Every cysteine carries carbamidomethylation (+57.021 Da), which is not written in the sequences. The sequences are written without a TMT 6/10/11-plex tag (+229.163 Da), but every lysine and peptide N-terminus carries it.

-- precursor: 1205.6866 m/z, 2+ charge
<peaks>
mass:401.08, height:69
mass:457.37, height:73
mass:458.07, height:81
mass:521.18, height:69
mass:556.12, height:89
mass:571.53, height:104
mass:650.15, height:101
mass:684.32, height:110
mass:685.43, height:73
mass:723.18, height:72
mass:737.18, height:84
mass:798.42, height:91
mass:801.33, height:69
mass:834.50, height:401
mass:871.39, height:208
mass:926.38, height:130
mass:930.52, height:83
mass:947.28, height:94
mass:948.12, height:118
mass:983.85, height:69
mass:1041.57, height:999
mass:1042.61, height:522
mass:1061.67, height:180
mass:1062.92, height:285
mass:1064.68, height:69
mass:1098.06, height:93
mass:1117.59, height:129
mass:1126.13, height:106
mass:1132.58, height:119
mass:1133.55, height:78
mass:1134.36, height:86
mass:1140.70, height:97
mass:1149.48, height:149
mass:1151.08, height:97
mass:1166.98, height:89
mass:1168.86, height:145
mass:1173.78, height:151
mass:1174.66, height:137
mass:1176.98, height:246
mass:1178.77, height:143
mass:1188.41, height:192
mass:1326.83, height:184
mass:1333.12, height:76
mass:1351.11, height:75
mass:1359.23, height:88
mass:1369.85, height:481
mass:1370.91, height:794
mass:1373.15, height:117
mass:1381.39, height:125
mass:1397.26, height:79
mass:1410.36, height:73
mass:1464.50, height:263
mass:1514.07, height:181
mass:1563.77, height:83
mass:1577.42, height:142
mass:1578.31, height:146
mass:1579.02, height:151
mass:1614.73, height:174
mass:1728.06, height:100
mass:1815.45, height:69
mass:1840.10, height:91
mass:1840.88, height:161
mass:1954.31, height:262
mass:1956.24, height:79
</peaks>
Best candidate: LDLLLEDPVLLLPESASSTR
Match confidence: 99%
Calculated mass: 2409.3569 Da; Precursor error: +0.7 ppm; Share of listed intensity explained: 33%; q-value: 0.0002; Organism: Paratrimastix pyriformis; Measured neutral mass: 2409.359 Da
Marked peaks: 1041.57 -> b7, 1042.61 -> b7 iso1, 1369.85 -> y13, 834.50 -> y8, 1173.78 -> y11, 1174.66 -> y11 iso1, 684.32 -> b4, 571.53 -> b3, 1840.10 -> y17, 737.18 -> y7, 930.52 -> y9-NH3, 1333.12 -> b10-H2O, 1351.11 -> b10, 521.18 -> y5

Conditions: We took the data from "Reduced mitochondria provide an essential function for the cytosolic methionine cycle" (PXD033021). The sample material stems from Paratrimastix pyriformis. Digestion protease: trypsin. Spectra from Orbitrap Fusion, fragmentation method CID. Expect fragment mass errors of up to 0.5 m/z.